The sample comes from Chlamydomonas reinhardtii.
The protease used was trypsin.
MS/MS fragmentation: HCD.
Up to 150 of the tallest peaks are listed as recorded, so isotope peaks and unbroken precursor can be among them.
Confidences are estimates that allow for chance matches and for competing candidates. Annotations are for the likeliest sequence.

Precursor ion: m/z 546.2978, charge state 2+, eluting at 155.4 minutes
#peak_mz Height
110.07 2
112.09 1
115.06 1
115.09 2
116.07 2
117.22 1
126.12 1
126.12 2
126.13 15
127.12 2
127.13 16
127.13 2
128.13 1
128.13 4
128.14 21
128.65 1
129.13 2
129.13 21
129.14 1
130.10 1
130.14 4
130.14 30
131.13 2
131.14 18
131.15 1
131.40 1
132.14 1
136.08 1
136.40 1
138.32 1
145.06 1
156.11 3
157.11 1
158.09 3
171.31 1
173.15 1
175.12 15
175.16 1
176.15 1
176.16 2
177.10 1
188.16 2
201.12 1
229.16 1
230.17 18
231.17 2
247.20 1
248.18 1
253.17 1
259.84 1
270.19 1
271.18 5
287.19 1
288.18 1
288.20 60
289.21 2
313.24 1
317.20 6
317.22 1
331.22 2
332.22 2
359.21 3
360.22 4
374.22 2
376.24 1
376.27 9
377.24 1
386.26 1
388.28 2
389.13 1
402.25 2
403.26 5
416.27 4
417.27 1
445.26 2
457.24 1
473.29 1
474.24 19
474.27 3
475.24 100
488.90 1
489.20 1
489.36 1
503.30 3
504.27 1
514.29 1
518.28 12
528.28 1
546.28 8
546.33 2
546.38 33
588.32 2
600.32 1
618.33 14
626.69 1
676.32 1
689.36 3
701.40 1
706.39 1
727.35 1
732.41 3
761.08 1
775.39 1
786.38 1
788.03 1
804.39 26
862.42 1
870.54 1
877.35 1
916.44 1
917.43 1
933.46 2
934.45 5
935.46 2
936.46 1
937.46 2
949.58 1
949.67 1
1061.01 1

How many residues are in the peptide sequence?
8 amino acid residues.

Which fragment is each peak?
175.12  y1 +R
288.20  y2 +I
474.27  y4 +AD
676.32  y6 +SD
775.39  y7 +V
317.20  b1 +[+229.1629]-S
416.27  b2 +V
503.30  b3 +S
618.33  b4 +D
689.36  b5 +A
804.39  b6 +D
157.11  y1-H2O
158.09  y1-NH3
270.19  y2-H2O
271.18  y2-NH3
457.24  y4-NH3
600.32  b4-H2O
786.38  b6-H2O
388.28  a2
389.13  internal SDAD
112.09  imm(R-NH3)
230.17  whole tag
126.12  reporter ion
126.12  reporter ion
126.13  reporter ion
127.12  reporter ion
127.13  reporter ion
127.13  reporter ion
128.13  reporter ion
128.13  reporter ion
128.14  reporter ion
129.13  reporter ion
129.13  reporter ion
129.14  reporter ion
130.14  reporter ion
130.14  reporter ion
131.13  reporter ion
131.14  reporter ion
131.15  reporter ion
132.14  reporter ion isotope
231.17  whole tag isotope
289.21  y2 isotope

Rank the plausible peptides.
[+229.1629]-SVSDADIR (confidence 0.99)

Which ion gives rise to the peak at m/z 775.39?
The identity of the m/z 775.39 peak is y7: the last 7 residues (VSDADIR), charge 1+.

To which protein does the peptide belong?
Uncharacterized protein (CHLRE_06g269950v5, A8HW56), residues 753 to 760.